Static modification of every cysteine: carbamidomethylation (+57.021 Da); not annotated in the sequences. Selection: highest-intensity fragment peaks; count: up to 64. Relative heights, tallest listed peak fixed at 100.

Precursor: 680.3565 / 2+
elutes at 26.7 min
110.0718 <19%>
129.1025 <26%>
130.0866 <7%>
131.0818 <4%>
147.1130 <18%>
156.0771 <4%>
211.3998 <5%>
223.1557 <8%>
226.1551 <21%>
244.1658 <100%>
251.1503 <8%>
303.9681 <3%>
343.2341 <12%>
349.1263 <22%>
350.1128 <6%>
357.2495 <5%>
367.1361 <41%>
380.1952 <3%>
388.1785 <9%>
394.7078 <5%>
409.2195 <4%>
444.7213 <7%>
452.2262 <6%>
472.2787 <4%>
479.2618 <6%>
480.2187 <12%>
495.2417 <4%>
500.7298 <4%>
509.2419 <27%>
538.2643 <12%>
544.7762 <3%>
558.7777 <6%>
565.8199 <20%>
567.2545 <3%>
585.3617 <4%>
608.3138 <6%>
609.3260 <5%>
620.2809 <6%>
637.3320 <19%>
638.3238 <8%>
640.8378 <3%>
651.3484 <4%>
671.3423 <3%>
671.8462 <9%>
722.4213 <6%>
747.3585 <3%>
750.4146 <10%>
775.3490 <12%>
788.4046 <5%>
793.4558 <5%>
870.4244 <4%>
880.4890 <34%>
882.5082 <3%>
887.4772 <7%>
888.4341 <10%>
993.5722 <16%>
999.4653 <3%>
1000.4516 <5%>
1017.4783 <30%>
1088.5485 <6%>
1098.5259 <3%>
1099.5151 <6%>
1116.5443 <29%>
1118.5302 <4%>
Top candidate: NDHISAHLEVPK
Match confidence: near certain
Also possible: none
Error: +3.1 ppm; Backbone bonds with an ion: 10 of 11; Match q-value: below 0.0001; Source protein: Titin (Ttn, A2ASS6); Protein positions: 16226-16237; Protein's organism: Mus musculus; Measured neutral mass: 1358.698 Da; Order not shown by the fragments: N1-D2
Fragment assignments:
110.0718 <19%> H immonium
129.1025 <26%> y1-H2O
130.0866 <7%> y1-NH3
131.0818 <4%> ?
147.1130 <18%> y1
156.0771 <4%> ?
211.3998 <5%> ?
223.1557 <8%> int(HI-CO)
226.1551 <21%> y2-H2O
244.1658 <100%> y2
251.1503 <8%> int(HI)
303.9681 <3%> ?
343.2341 <12%> y3
349.1263 <22%> b3-H2O
350.1128 <6%> b3-NH3
357.2495 <5%> ?
367.1361 <41%> b3
380.1952 <3%> int(HLE)
388.1785 <9%> b7^2
394.7078 <5%> ?
409.2195 <4%> int(HISA)
444.7213 <7%> b8^2
452.2262 <6%> a4
472.2787 <4%> y4
479.2618 <6%> int(HLEV)
480.2187 <12%> b4
495.2417 <4%> ?
500.7298 <4%> b9-NH3^2
509.2419 <27%> b9^2
538.2643 <12%> ?
544.7762 <3%> ?
558.7777 <6%> b10^2
565.8199 <20%> y10^2
567.2545 <3%> b5
585.3617 <4%> y5
608.3138 <6%> ?
609.3260 <5%> ?
620.2809 <6%> b6-H2O
637.3320 <19%> ?
638.3238 <8%> ?
640.8378 <3%> ?
651.3484 <4%> ?
671.3423 <3%> ?
671.8462 <9%> p-NH3^2
722.4213 <6%> y6
747.3585 <3%> a7
750.4146 <10%> ?
775.3490 <12%> b7
788.4046 <5%> ?
793.4558 <5%> y7
870.4244 <4%> b8-H2O
880.4890 <34%> y8
882.5082 <3%> ?
887.4772 <7%> ?
888.4341 <10%> b8
993.5722 <16%> y9
999.4653 <3%> b9-H2O
1000.4516 <5%> b9-NH3
1017.4783 <30%> b9
1088.5485 <6%> a10
1098.5259 <3%> b10-H2O
1099.5151 <6%> b10-NH3
1116.5443 <29%> b10
1118.5302 <4%> ?

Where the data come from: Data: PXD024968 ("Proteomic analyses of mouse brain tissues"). The sample was sourced from Mus musculus. Enzyme: trypsin. Spectra were recorded on Q Exactive HF using HCD fragmentation.